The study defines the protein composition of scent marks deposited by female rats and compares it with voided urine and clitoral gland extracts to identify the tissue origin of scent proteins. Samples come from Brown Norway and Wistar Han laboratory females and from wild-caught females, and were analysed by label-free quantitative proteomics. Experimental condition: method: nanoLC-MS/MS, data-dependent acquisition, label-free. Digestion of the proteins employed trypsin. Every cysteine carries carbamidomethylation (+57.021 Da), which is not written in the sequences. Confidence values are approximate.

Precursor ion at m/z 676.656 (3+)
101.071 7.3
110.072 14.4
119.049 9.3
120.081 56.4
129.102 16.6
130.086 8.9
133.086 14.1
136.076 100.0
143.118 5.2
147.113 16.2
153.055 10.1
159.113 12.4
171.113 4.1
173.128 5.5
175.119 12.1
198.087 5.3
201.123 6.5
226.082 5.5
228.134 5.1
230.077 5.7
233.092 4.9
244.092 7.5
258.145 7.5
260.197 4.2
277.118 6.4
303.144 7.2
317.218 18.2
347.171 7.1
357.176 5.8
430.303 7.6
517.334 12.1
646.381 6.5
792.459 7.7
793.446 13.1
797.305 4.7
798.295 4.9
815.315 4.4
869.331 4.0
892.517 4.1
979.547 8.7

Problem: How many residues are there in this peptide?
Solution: Peptide length = 18 residues.

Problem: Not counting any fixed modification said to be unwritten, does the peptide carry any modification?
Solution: Yes. Modification entry: deamidation on Q13.

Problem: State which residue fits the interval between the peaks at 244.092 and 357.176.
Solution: Subtraction gives 113.084, which matches the residue mass of leucine or isoleucine (L/I) (113.084).

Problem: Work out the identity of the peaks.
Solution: 101.071 -> a1 | 120.081 -> Imm-F | 129.102 -> y1-H2O | 130.086 -> y1-NH3 | 136.076 -> Imm-Y | 143.118 -> int(IG-CO) | 147.113 -> y1 | 159.113 -> y3(2+) | 171.113 -> int(IG) | 173.128 -> int(SI-CO) | 201.123 -> int(SI) | 226.082 -> b2-H2O | 228.134 -> int(LN) | 230.077 -> int(ND) | 244.092 -> b2 | 258.145 -> int(SIG) | 260.197 -> y2 | 277.118 -> int(FQ[+0.9840]) | 317.218 -> y3 | 357.176 -> b3 | 430.303 -> y4 | 517.334 -> y5 | 646.381 -> y6 | 793.446 -> y7 | 797.305 -> b7-H2O | 798.295 -> b7-NH3 | 815.315 -> b7 | 869.331 -> b8-NH3 | 892.517 -> y8 | 979.547 -> y9

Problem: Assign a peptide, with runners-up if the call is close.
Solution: QDLNDNDAYSVFQ[+0.9840]SIGLK - almost certain, 99%

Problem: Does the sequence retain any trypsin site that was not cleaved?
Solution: No.

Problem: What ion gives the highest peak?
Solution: m/z 136.076 = Imm-Y; the immonium ion of tyrosine.

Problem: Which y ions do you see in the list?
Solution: y1, y2, y3, y4, y5, y6, y7, y8 and y9.